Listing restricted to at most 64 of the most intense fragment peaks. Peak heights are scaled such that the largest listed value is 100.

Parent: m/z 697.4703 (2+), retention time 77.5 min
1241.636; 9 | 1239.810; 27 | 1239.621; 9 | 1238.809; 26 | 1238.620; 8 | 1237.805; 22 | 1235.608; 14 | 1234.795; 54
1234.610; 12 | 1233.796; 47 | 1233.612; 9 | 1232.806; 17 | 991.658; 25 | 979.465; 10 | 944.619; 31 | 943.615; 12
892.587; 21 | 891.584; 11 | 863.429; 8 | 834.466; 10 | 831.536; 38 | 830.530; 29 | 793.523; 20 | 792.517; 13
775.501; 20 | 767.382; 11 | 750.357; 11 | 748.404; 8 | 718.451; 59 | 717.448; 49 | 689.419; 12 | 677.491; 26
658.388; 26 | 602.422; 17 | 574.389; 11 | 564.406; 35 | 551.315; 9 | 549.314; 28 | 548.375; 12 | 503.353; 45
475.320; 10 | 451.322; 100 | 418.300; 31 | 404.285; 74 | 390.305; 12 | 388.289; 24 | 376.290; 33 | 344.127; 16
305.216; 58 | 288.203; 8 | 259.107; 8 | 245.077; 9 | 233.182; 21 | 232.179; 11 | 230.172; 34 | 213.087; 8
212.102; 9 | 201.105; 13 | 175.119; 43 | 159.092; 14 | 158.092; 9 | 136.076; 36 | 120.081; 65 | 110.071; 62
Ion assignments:
- y(1), 451.32
- y(2), 564.41
- y(3), 677.49
- y(4), 792.52
- y(5), 891.58
- b(1), 404.29
- b(2), 503.35
- b(3), 602.42
- b(4), 717.45
- b(5), 830.53
- b(6), 943.62
- a(1), 376.29
- cleaved tag, 305.22
Rank 1: [TMTpro]-VVVDLLK[TMTpro] (prob. 0.99)
Elemental formula: C53[13C]14H118N10[15N]4O16
Calculated mass: 1392.9201 Da
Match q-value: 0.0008
From protein: E3 ubiquitin-protein ligase HERC2 (HERC2, O95714)
Location: 3548-3554
Neutral mass: 1392.926 Da
Residues whose order the peaks leave open: none

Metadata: This sample is of Homo sapiens origin. Recorded for this sample: material: cells. The protease used was trypsin. MS2 fragmentation method: HCD.